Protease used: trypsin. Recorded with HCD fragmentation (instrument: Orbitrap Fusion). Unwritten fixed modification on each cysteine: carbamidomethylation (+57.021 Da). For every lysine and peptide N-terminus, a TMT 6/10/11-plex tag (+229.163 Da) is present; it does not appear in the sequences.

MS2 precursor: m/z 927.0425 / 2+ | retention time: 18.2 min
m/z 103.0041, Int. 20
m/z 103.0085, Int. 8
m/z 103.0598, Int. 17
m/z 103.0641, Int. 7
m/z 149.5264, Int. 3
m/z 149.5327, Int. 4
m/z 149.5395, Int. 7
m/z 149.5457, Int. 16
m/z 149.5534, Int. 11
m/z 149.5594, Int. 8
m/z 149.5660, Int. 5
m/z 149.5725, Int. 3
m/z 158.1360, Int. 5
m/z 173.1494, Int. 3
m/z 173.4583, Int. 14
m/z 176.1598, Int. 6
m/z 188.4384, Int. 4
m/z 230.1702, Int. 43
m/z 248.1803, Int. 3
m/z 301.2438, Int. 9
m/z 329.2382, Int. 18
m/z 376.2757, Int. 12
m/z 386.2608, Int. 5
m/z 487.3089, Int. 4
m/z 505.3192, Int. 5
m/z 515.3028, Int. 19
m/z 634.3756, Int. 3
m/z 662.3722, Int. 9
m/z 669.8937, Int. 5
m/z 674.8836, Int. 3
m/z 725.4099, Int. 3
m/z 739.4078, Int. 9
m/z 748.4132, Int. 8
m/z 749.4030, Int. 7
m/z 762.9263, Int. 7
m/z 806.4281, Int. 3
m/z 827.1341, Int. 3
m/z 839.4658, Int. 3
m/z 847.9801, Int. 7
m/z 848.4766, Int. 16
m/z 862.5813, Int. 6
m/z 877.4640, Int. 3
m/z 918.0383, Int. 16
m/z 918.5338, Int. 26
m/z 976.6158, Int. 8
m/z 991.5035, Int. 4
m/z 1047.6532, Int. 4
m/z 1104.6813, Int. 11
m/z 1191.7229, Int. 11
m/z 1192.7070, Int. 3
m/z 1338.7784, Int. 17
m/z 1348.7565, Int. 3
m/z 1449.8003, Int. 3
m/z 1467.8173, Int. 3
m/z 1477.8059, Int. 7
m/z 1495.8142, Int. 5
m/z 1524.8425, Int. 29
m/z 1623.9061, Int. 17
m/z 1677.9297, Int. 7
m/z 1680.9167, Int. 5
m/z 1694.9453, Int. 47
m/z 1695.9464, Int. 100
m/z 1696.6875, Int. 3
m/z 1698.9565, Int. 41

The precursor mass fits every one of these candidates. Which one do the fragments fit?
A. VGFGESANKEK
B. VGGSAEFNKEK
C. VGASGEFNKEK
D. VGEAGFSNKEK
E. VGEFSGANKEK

E, namely VGEFSGANKEK.

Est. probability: 99%
What each peak is:
230.17,cleaved tag
301.24,a1
329.24,b1
376.28,y1
386.26,b2
487.31,a3
505.32,y2
515.30,b3
634.38,a4
662.37,b4
669.89,y8++
674.88,b9++
725.41,y9-H2O++
739.41,b10++
749.40,b5
762.93,y10++
806.43,b6
862.58,y3
877.46,b7
918.04,precursor-H2O++
918.53,precursor-NH3++
976.62,y4
991.50,b8
1047.65,y5
1104.68,y6
1191.72,y7
1338.78,y8
1348.76,b9
1449.80,y9-H2O
1467.82,y9
1477.81,b10
1524.84,y10